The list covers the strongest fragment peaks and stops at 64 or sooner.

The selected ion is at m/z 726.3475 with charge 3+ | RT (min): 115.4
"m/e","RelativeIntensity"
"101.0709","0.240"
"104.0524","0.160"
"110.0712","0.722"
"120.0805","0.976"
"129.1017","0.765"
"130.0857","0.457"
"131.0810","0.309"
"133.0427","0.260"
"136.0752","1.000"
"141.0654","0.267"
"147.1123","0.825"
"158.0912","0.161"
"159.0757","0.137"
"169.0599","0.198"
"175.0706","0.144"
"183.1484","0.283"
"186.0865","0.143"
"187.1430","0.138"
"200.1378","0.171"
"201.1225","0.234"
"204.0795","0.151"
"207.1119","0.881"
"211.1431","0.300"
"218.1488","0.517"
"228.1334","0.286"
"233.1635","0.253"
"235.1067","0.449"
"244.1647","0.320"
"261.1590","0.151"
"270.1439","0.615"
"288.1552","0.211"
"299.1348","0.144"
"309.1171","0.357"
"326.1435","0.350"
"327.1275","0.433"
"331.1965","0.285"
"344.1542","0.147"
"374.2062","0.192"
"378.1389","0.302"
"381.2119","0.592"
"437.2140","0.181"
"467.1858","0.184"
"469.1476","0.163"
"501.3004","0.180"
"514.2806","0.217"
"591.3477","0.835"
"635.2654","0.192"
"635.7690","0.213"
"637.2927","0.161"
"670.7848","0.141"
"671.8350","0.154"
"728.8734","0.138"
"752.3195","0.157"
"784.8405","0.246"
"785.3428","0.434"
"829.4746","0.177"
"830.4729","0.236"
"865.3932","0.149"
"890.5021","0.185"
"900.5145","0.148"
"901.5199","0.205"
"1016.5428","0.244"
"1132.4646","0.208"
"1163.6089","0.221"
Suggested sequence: QGGTC[Carbamidomethyl]AFIDAEHALDPIYAK [90%]
Cleavages seen: 9 of 19
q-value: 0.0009
Ions assigned:
- a1, 101.07
- H immonium, 110.07
- F immonium, 120.08
- y1-H2O, 129.10
- y1-NH3, 130.09
- internal GT-CO, 131.08
- C(cam) immonium, 133.04
- Y immonium, 136.08
- internal GT-H2O, 141.07
- y1, 147.11
- a2, 158.09
- internal GT, 159.08
- b2-NH3, 169.06
- internal PI-CO, 183.15
- b2, 186.09
- y2-H2O, 200.14
- y2-NH3, 201.12
- internal YA-CO, 207.11
- internal PI, 211.14
- y2, 218.15
- internal FI-CO, 233.16
- internal YA, 235.11
- internal FI, 261.16
- b4-H2O, 326.14
- b4-NH3, 327.13
- b4, 344.15
- internal PIY, 374.21
- y3, 381.21
- internal HALD, 437.21
- y9^2, 514.28
- y5, 591.35
- b12-H2O^2, 635.27
- b12-H2O^2 M+1, 635.77
- b13-H2O^2, 670.78
- y12^2, 671.84
- b15-H2O^2, 784.84
- b15-H2O^2 M+1, 785.34
- y8, 890.50
- b11-H2O, 1132.46

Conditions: Proteins were proteolysed with trypsin. Measured on Q Exactive (HCD).